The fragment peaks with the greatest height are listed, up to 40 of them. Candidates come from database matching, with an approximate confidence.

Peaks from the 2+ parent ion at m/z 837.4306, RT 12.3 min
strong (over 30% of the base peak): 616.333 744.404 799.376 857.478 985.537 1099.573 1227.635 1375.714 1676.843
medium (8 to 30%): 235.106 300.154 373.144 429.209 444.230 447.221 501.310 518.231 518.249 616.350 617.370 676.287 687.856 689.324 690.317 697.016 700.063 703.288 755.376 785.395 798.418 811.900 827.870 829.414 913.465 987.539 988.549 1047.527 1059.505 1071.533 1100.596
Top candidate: (+57.02)-ELFQNQLQDVNLR
Confidence: favoured, 65%
Lower-ranked matches: E(+57.02)LFQNQLQDVNLR, outside chance, 5%
Fragment matches, assuming the first: 501.310 y4 | 616.333 y5 | 744.404 y6 | 857.478 y7 | 985.537 y8 | 1099.573 y9 | 1227.635 y10 | 687.856 y11 2+ | 300.154 b2 | 447.221 b3 | 689.324 b5 | 429.209 b3-H2O | 799.376 b6-H2O | 518.231 int. FQNQ

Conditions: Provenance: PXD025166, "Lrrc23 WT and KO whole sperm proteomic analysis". Taxonomy: Mus musculus. Sperm lysed in 6 M urea, methanol-chloroform precipitation, Rapigest, DTT reduction, iodoacetamide alkylation, in-solution trypsin digestion, C18 tip cleanup; nanoLC C18 18-min gradient on timsTOF Pro, positive mode. The peptides result from digestion with trypsin. MS instrument: timsTOF Pro.